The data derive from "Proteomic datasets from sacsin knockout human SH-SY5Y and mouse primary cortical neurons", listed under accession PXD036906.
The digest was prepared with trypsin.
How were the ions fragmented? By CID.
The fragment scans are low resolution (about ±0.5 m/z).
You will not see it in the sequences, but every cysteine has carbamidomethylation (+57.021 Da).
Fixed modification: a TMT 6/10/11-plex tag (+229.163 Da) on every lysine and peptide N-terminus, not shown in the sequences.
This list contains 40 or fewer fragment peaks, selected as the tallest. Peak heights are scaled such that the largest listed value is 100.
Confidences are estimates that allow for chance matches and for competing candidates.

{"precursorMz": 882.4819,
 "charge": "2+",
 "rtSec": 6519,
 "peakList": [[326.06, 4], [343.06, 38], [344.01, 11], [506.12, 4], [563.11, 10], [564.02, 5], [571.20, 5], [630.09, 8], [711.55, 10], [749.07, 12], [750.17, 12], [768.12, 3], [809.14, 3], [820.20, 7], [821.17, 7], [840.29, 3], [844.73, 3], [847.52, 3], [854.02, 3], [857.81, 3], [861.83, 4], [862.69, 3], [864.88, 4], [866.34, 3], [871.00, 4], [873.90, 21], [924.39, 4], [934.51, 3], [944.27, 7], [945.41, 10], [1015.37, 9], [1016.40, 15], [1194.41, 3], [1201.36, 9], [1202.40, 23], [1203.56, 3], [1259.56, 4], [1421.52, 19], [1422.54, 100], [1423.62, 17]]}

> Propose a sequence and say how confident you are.
1. IVEPYIAWGYPNL | 0.99

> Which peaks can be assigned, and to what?
ion	m/z
b1 or y3	343.06
y12	1421.52
y6	749.07
y5	563.11
b7	1015.37
b8	1201.36
b6	944.27
y7	820.20
b3	571.20
y5 M+1	564.02
y3-NH3	326.06
y4	506.12

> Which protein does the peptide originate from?
Large ribosomal subunit protein uL30 (Rpl7, P14148), residues 157 to 169.